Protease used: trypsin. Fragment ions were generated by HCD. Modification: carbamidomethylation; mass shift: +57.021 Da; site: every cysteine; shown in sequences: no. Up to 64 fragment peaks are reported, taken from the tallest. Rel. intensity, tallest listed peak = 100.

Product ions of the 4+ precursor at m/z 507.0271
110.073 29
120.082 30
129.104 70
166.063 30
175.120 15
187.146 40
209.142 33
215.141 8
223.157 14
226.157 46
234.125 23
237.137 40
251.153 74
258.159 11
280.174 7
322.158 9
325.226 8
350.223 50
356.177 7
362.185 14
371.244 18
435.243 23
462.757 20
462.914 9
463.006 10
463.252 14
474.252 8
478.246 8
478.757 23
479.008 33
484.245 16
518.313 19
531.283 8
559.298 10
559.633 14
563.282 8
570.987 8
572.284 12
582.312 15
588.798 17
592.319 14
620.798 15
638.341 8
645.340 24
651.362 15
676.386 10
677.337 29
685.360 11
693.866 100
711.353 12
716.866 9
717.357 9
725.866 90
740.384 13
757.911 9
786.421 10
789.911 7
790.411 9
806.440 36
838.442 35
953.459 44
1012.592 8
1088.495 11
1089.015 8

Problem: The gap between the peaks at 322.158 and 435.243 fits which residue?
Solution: Observed difference: 113.085. Matching residue: leucine or isoleucine (L/I). Residue mass: 113.084.

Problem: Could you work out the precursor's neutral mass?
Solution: Computed: 2024.079 Da. Method: (m/z − 1.00728) × 4.

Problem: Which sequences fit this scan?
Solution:
* IHVPKPLDRNDGTFLM[Oxidation]R (near certain)

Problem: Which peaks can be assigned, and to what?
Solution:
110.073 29 Imm-H
120.082 30 Imm-F
129.104 70 unassigned
166.063 30 unassigned
175.120 15 y_1
187.146 40 unassigned
209.142 33 unassigned
215.141 8 unassigned
223.157 14 a_2
226.157 46 unassigned
234.125 23 unassigned
237.137 40 unassigned
251.153 74 b_2
258.159 11 y_2-CH4SO
280.174 7 unassigned
322.158 9 y_2
325.226 8 internal VPK
350.223 50 b_3
356.177 7 unassigned
362.185 14 y_6-NH3²⁺
371.244 18 y_3-CH4SO
435.243 23 y_3
462.757 20 unassigned
462.914 9 unassigned
463.006 10 unassigned
463.252 14 unassigned
474.252 8 unassigned
478.246 8 unassigned
478.757 23 y_16⁴⁺
479.008 33 y_16⁴⁺+i
484.245 16 y_12³⁺
518.313 19 y_4-CH4SO
531.283 8 y_9-CH4SO²⁺
559.298 10 y_14³⁺
559.633 14 y_14³⁺+i
563.282 8 y_9²⁺
570.987 8 unassigned
572.284 12 unassigned
582.312 15 y_4
588.798 17 y_10-CH4SO²⁺
592.319 14 y_15³⁺
620.798 15 y_10²⁺
638.341 8 unassigned
645.340 24 y_11-CH4SO²⁺
651.362 15 unassigned
676.386 10 y_6-CH4SO
677.337 29 y_11²⁺
685.360 11 unassigned
693.866 100 y_12-CH4SO²⁺
711.353 12 internal PLDRND
716.866 9 y_12-H2O²⁺
717.357 9 y_12-NH3²⁺
725.866 90 y_12²⁺
740.384 13 y_6
757.911 9 y_13-CH4SO²⁺
786.421 10 unassigned
789.911 7 y_13²⁺
790.411 9 y_13²⁺+i
806.440 36 y_14-CH4SO²⁺
838.442 35 y_14²⁺
953.459 44 unassigned
1012.592 8 unassigned
1088.495 11 unassigned
1089.015 8 unassigned